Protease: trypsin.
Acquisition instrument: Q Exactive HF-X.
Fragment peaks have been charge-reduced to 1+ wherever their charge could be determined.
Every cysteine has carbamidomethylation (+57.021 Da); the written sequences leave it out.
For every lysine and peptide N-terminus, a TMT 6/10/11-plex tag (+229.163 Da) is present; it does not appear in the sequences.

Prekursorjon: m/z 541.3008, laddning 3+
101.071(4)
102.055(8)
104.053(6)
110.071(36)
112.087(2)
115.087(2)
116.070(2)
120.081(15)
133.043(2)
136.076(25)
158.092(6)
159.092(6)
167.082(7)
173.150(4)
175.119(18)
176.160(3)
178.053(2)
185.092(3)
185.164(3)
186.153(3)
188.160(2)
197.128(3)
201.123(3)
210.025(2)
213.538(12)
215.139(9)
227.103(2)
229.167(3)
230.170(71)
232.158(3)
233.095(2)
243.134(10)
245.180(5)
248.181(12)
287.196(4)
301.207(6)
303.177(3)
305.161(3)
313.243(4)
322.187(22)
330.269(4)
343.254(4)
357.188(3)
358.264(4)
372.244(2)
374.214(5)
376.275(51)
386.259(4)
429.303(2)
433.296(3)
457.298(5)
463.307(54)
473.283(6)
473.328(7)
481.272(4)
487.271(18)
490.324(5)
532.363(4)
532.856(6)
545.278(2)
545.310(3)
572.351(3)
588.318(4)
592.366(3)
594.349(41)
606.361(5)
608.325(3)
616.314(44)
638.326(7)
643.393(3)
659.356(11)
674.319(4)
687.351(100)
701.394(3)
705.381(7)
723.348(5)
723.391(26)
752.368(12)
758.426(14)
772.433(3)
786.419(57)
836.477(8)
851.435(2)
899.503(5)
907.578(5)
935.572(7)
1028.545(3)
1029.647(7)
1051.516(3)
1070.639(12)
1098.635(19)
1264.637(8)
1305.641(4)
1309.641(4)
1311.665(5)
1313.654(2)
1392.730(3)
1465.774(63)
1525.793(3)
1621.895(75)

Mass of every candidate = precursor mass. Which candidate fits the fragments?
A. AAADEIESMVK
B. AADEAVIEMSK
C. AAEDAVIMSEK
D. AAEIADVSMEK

B: AADEAVIEMSK.

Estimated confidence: 99%
Fragment ions: b(5) (687.351) | precursor (1621.895) | tag ion (230.170) | b(6) (786.419) | y(2) (463.307) | y(1) (376.275) | b(4) (616.314) | y(3) (594.349) | y(4) (723.391) | b(3) (487.271) | a(6) (758.426) | a(5) (659.356) | Imm-E (102.055) | y(5) (836.477) | y(4)-H2O (705.381) | Imm-M (104.053) | b(1) (301.207) | b(7) (899.503) | a(4) (588.318) | y(1)-H2O (358.264) | y(2)^2 (232.158) | b(8) (1028.545) | b(2) (372.244)